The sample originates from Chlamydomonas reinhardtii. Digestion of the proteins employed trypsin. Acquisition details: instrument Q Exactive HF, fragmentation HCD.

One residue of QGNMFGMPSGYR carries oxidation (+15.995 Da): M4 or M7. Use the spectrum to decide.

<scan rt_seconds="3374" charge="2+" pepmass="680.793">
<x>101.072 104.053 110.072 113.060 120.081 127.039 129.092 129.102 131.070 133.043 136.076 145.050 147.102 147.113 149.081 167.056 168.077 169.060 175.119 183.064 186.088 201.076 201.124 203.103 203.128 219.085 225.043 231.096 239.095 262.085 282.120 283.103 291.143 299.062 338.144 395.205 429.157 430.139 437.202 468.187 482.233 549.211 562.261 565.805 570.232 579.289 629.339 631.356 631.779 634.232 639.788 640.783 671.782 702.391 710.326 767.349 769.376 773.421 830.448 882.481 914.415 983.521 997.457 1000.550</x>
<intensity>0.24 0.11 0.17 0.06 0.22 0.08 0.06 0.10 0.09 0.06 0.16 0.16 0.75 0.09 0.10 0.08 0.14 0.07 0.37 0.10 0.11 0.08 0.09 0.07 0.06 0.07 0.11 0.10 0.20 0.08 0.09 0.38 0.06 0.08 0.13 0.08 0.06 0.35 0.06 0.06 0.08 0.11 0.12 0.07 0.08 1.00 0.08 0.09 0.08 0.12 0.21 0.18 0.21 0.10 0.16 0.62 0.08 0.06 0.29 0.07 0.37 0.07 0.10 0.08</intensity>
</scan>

It is M4, and not M7, that fits y6 at 710.326, y7 at 767.349 and y8 at 914.415. The modification resides on M4; written in full, QGNM(ox)FGMPSGYR.

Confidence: almost certain
Peak identities: 101.072 a1, 104.053 Imm-M, 120.081 Imm-F, 136.076 Imm-Y, 168.077 b2-18, 169.060 b2-17, 175.119 y1, 186.088 b2, 262.085 internal NM(ox), 282.120 b3-18, 283.103 b3-17, 395.205 y3, 429.157 b4-18, 430.139 b4-17, 482.233 y4, 562.261 y5-17, 579.289 y5, 634.232 b6-17, 671.782 p-18^2+, 710.326 y6, 767.349 y7, 914.415 y8, 997.457 y9-64